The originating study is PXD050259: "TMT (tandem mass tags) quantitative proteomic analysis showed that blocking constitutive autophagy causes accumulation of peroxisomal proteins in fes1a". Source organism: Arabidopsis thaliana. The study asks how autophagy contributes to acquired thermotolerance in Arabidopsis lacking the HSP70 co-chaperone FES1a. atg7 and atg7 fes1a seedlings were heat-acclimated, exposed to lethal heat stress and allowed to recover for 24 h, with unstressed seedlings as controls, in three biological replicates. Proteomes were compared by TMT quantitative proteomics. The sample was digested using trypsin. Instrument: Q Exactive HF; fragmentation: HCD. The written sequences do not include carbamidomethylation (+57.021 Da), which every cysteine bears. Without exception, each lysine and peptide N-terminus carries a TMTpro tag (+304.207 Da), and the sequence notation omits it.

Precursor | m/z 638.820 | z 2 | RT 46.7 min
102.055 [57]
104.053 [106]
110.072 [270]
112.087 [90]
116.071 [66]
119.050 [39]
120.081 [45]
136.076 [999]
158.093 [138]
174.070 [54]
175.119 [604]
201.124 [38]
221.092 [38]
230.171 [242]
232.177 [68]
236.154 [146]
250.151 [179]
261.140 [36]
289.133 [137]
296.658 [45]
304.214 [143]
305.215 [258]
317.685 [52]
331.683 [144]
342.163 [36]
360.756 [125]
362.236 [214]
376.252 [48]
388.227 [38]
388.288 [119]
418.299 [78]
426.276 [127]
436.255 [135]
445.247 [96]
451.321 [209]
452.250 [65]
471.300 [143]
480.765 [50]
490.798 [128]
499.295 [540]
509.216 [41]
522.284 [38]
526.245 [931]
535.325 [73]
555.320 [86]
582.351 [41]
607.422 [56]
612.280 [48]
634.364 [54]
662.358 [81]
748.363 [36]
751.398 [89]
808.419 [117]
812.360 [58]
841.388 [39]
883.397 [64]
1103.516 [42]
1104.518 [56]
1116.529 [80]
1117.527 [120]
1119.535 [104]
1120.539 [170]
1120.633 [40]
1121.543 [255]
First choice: MVTDGYMR
How sure: 0.99
Modifications: only the fixed ones | Molecular formula: C48[13C]7H90N12[15N]2O16S2 | Calculated mass: 1275.6276 Da | Explained intensity: 42% | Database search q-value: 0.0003 | Measured neutral mass: 1275.625 Da | Residues the ladder does not order: T3-D4, Y6-M7
Ions assigned: M immonium at 104.053 | R-NH3 immonium at 112.087 | Y immonium at 136.076 | y1-NH3+ at 158.093 | y1+ at 175.119 | y2-NH3+ at 289.133 | tag ion at 305.215 | b1+ at 436.255 | y4-NH3+ at 509.216 | y4+ at 526.245 | b2+ at 535.325 | b4+ at 751.398 | b5+ at 808.419 | y7+ at 841.388